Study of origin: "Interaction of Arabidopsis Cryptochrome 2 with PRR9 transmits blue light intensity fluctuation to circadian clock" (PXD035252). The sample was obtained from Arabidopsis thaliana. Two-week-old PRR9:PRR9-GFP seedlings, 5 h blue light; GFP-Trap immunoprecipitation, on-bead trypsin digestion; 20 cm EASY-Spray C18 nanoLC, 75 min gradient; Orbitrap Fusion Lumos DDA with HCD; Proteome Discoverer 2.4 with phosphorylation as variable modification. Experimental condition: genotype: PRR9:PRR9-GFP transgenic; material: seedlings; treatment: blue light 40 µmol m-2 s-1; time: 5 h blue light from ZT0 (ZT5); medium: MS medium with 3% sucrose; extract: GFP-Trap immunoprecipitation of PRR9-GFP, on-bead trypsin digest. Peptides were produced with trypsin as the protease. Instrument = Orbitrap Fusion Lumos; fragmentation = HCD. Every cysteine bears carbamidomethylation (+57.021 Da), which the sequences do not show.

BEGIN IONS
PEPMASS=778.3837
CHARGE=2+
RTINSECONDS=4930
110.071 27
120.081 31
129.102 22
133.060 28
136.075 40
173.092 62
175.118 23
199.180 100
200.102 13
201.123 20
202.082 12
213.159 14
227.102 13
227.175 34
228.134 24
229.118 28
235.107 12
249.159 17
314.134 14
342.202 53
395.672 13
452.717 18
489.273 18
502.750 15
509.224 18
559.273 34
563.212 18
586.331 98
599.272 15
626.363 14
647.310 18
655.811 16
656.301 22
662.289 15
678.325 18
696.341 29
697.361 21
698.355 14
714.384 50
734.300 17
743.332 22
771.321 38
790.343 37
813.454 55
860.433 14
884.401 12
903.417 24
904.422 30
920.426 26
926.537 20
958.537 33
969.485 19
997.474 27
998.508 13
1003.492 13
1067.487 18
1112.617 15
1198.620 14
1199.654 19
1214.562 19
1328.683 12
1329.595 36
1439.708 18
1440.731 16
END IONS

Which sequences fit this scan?
ILDFFSHHPESLN [0.99]

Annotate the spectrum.
| m/z | ion |
|---|---|
| 199.180 | a2 |
| 342.202 | b3 |
| 1329.595 | y11 |
| 559.273 | y5 |
| 227.175 | b2 |
| 120.081 | immonium F |
| 696.341 | y6 |
| 229.118 | y2-NH3 |
| 133.060 | y1 |
| 110.071 | immonium H |
| 997.474 | b8 |
| 920.426 | y8 |
| 228.134 | y2-H2O |
| 656.301 | y11-H2O++ |
| 1214.562 | y10 |
| 1067.487 | y9 |
| 509.224 | internal FSHH |
| 489.273 | b4 |
| 678.325 | y6-H2O |
| 655.811 | b11++ |
| 599.272 | y10-NH3++ |
| 314.134 | internal PES |
| 860.433 | b7 |

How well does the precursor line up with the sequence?
Taking 778.3806 as the calculated m/z, the error equals +4.0 ppm.

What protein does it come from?
Catalase-2 (CAT2, P25819), residues 172 to 184 (not unique: other genes encoding it, 3).

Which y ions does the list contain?
y1, y5, y6, y8, y9, y10 and y11.

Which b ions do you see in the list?
b2, b3, b4, b7, b8 and b11.